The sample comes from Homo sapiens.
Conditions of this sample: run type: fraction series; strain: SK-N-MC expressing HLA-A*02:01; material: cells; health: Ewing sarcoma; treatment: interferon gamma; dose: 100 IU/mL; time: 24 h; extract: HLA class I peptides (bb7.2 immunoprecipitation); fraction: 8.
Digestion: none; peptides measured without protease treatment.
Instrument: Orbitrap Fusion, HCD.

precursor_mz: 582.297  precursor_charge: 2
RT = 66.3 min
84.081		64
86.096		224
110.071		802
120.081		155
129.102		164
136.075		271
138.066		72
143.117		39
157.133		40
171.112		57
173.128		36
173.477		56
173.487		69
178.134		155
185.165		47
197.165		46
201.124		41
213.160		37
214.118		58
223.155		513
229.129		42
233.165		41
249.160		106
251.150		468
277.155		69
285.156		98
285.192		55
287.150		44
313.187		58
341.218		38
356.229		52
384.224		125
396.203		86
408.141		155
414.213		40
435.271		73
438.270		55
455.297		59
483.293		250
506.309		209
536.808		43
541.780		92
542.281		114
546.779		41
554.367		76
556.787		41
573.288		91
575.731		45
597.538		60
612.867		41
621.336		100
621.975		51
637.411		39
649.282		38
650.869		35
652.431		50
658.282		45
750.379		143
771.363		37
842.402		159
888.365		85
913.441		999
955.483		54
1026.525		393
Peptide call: HLYEDLFRA
ID confidence: very strong, 99%
Competing matches: none
PTMs: none | Elemental formula: C54H78N14O15 | Theoretical neutral mass: 1162.5771 Da | Intensity explained: 62% | Protein match: Tonsoku-like protein (TONSL, Q96HA7) | Measured neutral mass: 1162.579 Da
Matched peaks: 913.441: y7; 110.071: imm(H); 223.155: a2; 251.150: b2; 1026.525: y8; 136.075: imm(Y); 86.096: imm(L/I); 506.309: y4; 408.141: YED internal; 120.081: imm(F); 750.379: y6; 249.160: LY-CO internal; 621.336: y5; 573.288: precursor-H2O++; 396.203: b3-H2O; 277.155: LY internal; 658.282: b5; 229.129: y2-NH3; 414.213: b3; 771.363: b6